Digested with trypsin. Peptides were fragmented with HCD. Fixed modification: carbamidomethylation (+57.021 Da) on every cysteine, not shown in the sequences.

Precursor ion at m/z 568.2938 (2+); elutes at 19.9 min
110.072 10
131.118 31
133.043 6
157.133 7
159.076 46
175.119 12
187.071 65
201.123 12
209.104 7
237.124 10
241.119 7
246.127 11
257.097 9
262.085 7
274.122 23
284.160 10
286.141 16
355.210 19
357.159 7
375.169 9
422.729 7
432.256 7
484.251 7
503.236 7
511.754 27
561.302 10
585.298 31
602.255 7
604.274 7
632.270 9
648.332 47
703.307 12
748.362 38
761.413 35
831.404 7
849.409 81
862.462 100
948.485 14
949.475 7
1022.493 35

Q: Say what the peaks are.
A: y1+ +R (175.119); y3+ +KE (432.256); y4+ +E (561.302); y5+ +S (648.332); y6+ +L (761.413); y7+ +T (862.462); y8+ +C (1022.493); y8++ (511.754); b2+ +IC (274.122); b3+ +T (375.169); y7-H2O++ (422.729); y8-NH3++ (503.236); b3-H2O+ (357.159); a2+ (246.127); internal LS (201.123); internal CT (262.085); imm. C(cam) (133.043)

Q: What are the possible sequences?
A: ICTLSEKER
Confidence: confident
Could also be: none

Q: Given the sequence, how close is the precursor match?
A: theoretical_mz=568.2924; error=+2.4 ppm.